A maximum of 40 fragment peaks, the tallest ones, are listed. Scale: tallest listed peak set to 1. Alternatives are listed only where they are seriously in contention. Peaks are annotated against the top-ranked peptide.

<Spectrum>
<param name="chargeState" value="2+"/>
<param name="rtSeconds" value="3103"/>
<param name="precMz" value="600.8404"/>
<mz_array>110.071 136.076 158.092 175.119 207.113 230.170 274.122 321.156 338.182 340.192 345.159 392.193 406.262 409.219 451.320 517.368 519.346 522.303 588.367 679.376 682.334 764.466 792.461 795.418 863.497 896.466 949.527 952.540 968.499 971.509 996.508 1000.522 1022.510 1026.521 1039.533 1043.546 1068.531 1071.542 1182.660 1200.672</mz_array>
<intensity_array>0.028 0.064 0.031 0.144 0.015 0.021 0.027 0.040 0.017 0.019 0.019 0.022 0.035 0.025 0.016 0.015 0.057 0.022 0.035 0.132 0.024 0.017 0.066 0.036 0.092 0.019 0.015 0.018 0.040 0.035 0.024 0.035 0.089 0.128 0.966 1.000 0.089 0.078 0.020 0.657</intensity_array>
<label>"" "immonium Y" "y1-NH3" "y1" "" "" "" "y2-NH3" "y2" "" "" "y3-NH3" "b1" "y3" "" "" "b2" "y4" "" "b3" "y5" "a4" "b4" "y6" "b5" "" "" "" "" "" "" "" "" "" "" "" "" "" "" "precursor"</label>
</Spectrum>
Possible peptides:
#1 [TMTpro]-TIC[Carbamidomethyl]IAYR (95%)
Modifications: a TMTpro tag on the N-terminus and carbamidomethylation on C3
Chemical formula: C47[13C]7H90N12[15N]2O14S
Calculated mass: 1199.6657 Da
Bonds covered: 6 of 6
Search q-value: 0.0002
Stretches of unproven order: none

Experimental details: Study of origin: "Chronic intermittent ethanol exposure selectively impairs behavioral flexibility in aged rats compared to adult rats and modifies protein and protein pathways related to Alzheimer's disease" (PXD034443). The specimen is from Rattus norvegicus. Sample conditions: material: hippocampus; time: aged (70 weeks old at start); tmt mix: ethanol gavage and water gavage rats; fraction: 10. enzyme=trypsin. Spectra were acquired on Q Exactive HF.